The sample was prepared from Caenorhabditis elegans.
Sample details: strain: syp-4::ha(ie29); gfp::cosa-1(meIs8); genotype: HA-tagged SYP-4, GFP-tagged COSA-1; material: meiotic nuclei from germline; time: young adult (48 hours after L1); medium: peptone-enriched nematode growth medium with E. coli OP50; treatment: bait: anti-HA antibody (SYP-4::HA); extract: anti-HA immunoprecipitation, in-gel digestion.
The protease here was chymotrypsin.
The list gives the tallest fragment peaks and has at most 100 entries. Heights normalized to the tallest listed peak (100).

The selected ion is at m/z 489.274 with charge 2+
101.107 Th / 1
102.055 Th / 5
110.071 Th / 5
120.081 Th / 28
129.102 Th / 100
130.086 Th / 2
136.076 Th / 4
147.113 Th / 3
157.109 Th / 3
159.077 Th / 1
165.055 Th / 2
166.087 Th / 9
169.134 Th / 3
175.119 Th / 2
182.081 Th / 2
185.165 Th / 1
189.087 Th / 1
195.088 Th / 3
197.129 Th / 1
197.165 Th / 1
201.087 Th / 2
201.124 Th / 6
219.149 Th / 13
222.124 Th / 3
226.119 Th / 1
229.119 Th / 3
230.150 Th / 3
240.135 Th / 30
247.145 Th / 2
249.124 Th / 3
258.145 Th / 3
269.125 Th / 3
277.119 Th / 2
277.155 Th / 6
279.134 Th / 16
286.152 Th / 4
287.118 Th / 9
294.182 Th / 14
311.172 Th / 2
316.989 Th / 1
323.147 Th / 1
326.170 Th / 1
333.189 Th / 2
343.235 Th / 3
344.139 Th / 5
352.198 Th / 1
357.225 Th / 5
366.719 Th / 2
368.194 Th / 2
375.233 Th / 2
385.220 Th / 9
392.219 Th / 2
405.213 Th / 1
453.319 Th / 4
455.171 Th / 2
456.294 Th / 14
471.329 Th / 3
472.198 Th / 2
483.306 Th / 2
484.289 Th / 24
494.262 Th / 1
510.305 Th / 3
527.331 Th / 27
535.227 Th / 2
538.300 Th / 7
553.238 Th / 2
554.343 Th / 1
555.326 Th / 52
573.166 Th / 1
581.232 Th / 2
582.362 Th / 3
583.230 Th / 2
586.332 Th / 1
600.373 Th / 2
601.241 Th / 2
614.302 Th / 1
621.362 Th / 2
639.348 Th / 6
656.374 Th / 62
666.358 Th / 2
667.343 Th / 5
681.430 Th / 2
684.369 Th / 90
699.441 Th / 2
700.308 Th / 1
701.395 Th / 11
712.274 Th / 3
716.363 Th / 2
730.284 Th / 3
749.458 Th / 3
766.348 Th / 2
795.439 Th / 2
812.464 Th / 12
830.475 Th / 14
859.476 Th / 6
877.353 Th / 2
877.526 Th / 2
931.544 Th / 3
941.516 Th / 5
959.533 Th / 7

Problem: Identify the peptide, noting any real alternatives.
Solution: REVVAEKF (prob. 0.99)

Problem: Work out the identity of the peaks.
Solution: 684.369: b6, 656.374: a6, 555.326: b5, 120.081: imm F, 527.331: a5, 484.289: b4, 294.182: y2, 456.294: a4, 812.464: b7, 166.087: y1, 385.220: b3, 538.300: b5-17, 277.155: y2-17, 667.343: b6-17, 102.055: imm E, 357.225: a3, 286.152: b2, 269.125: b2-17, 368.194: b3-17, 795.439: b7-17, 666.358: b6-18, 101.107: imm K, 494.262: y4, 405.213: y3-18

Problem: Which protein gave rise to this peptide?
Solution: Secreted protein (CELE_T08B6.9, Q86MH6), residues 372 to 379.

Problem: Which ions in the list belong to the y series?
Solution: y1, y2 and y4.